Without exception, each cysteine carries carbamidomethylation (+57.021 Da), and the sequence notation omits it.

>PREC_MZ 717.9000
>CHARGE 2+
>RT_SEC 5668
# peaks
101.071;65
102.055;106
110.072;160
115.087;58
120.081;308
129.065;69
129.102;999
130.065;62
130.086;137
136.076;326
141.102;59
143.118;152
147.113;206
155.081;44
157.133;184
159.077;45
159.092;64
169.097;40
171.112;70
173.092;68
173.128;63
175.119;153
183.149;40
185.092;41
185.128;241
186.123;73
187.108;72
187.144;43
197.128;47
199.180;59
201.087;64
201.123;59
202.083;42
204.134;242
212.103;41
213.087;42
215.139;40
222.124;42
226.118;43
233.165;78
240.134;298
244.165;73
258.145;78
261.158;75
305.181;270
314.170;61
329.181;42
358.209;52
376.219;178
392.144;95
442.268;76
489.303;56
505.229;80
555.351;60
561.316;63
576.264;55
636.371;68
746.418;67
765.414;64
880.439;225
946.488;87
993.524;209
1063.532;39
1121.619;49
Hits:
1. IAEKIDEFLATGK	90%
Modified residues: none | Calculated mass: 1433.7766 Da | Share of listed intensity explained: 71% | Bonds covered: 11 of 12 | From protein: DNA polymerase beta (POLB, P06746) | Protein's organism: Homo sapiens
Peaks accounted for: 102.055 imm E | 120.081 imm F | 129.102 y1-H2O | 130.086 y1-NH3 | 147.113 y1 | 155.081 int. AT-H2O | 157.133 a2 | 159.077 int. TG | 173.092 int. AT | 185.128 b2 | 186.123 y2-H2O | 187.108 y2-NH3 | 201.087 int. AE | 204.134 y2 | 233.165 int. FL-CO | 240.134 int. EK-H2O | 258.145 int. EK | 261.158 int. FL | 305.181 y3 | 314.170 b3 | 329.181 int. AEK | 358.209 y4-H2O | 376.219 y4 | 392.144 int. DEF | 442.268 b4 | 489.303 y5 | 505.229 int. IDEF | 555.351 b5 | 561.316 y10^2 | 636.371 y6 | 765.414 y7 | 880.439 y8 | 946.488 b8 | 993.524 y9 | 1121.619 y10

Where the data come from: The biological source of the sample is Homo sapiens. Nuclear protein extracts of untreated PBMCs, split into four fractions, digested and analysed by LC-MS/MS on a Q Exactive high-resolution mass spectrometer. Recorded for this sample: material: peripheral blood mononuclear cells; treatment: untreated control; extract: nuclear proteins; method: Q Exactive LC-MS/MS. The digest was prepared with trypsin. Fragmented by HCD.